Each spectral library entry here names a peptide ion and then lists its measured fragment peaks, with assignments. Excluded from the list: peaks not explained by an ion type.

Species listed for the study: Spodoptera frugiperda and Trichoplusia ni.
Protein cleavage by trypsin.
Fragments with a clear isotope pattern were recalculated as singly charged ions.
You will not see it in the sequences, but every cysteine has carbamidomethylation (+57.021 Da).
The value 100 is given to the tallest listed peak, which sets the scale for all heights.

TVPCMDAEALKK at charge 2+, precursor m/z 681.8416
(129.102,7) <y1-H2O>
(130.087,2) <y1-NH3>
(147.113,4) <y1>
(173.129,24) <a2>
(201.124,6) <b2>
(230.096,5) <int PC-CO>
(258.090,9) <int PC>
(275.208,2) <y2>
(389.131,2) <int PCM>
(504.158,4) <int PCMD>
(533.257,4) <y9^2>
(659.416,3) <y6>
(774.433,6) <y7>
(905.471,15) <y8>
(1065.507,14) <y9>
(1162.560,100) <y10>
How sure: firm

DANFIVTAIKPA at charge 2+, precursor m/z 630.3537
(120.081,11) <imm F>
(159.077,19) <a2>
(173.092,3) <int TA>
(186.087,4) <int AN>
(187.072,29) <b2>
(187.108,100) <y2>
(226.155,8) <int KP>
(234.124,18) <int NF-CO>
(242.187,21) <int IK>
(254.150,22) <int VTA-H2O>
(262.119,9) <int NF>
(272.161,22) <int VTA>
(273.119,4) <a3>
(283.106,7) <b3-H2O>
(286.178,13) <int TAI>
(301.115,68) <b3>
(315.203,55) <y3>
(333.155,3) <int ANF>
(375.204,11) <int NFI>
(385.244,48) <int IVTA>
(414.270,4) <int TAIK>
(420.188,28) <a4>
(428.286,3) <y4>
(430.173,3) <b4-H2O>
(448.182,51) <b4>
(533.274,3) <a5>
(544.242,9) <b5-NH3>
(561.269,13) <b5>
(600.371,26) <y6>
(699.442,50) <y7>
(743.378,3) <b7-H2O>
(761.377,3) <b7>
(812.526,21) <y8>
(814.408,11) <b8-H2O>
(959.592,4) <y9>
How sure: firm

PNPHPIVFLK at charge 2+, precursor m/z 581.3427
(120.081,6) <imm F>
(129.102,8) <y1-H2O>
(130.086,7) <y1-NH3>
(147.113,14) <y1>
(183.150,3) <int PI-CO>
(184.108,11) <a2>
(195.077,3) <b2-NH3>
(207.124,11) <int PH-CO>
(211.144,4) <int PI>
(212.103,39) <b2>
(235.119,34) <int PH>
(247.146,2) <int VF>
(260.197,7) <y2>
(310.212,8) <y5^2>
(349.163,2) <int NPH>
(360.230,1) <int IVF>
(407.266,11) <y3>
(429.189,3) <b4-NH3>
(445.257,4) <int PHPI>
(446.213,12) <b4>
(447.272,2) <int HPIV>
(451.749,2) <b8^2>
(457.281,13) <int PIVF>
(506.335,8) <y4>
(524.305,3) <y9-NH3^2>
(532.817,2) <y9^2>
(543.272,1) <b5>
(544.327,8) <int PHPIV>
(570.364,7) <int PIVFL>
(619.418,2) <y5>
(656.354,6) <b6>
(691.395,9) <int PHPIVF>
(716.471,100) <y6>
(738.395,2) <b7-NH3>
(755.421,18) <b7>
(853.530,34) <y7>
(874.499,2) <a8>
(885.464,2) <b8-NH3>
(902.488,13) <b8>
(950.584,82) <y8>
(1015.574,6) <b9>
(1064.622,3) <y9>
(1161.678,21) <precursor>
How sure: firm